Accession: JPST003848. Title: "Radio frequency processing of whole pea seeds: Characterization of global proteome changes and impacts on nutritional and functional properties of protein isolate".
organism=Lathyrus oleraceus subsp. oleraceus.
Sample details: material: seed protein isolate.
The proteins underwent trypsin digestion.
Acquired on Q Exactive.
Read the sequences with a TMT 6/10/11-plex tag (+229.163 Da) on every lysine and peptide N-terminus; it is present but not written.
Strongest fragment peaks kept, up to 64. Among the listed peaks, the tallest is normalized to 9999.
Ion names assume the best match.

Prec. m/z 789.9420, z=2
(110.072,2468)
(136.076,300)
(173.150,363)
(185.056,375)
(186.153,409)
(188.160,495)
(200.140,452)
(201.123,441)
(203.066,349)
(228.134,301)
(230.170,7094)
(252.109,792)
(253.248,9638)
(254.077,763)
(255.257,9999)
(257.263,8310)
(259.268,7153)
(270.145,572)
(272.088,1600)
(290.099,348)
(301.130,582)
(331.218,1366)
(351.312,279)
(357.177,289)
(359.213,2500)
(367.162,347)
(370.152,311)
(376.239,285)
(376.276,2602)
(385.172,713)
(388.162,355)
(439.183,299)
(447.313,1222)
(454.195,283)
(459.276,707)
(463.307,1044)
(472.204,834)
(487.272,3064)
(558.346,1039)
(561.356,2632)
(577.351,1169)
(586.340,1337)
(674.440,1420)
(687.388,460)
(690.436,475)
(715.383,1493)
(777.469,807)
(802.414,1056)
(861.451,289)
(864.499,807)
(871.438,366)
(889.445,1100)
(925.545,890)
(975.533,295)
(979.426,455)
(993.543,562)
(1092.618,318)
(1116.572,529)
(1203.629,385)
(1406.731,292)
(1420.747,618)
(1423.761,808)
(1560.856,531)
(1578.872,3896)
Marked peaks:
y1 +K 376.276
y2 +S 463.307
y3 +N 577.351
y4 +L 690.436
y5 +S 777.469
y6 +S 864.499
y7 +E 993.543
y8 +V 1092.618
b1 +E 359.213
b2 +Q 487.272
b3 +V 586.340
b4 +E 715.383
b5 +S 802.414
b6 +S 889.445
b8 +LN 1116.572
y7-H2O 975.533
b6-H2O 871.438
a1 331.218
a2 459.276
a3 558.346
a4 687.388
a6 861.451
prec 1578.872
QVE internal 357.177
tag ion 230.170
Putative peptide: EQVESSLNSK
ID confidence: 99%
Modifications: only the fixed ones
Formula: C61[13C]8H117N15[15N]2O24
Calculated mass: 1577.8666 Da
Mass error: +1.8 ppm
Backbone bonds with an ion: 9 of 9
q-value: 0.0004
Protein match: BolA-like protein 2 (KIW84_071322, A0A9D4ZVQ3)
Position in protein: 6-15
Observed mass: 1577.869 Da
Stretches of unproven order: none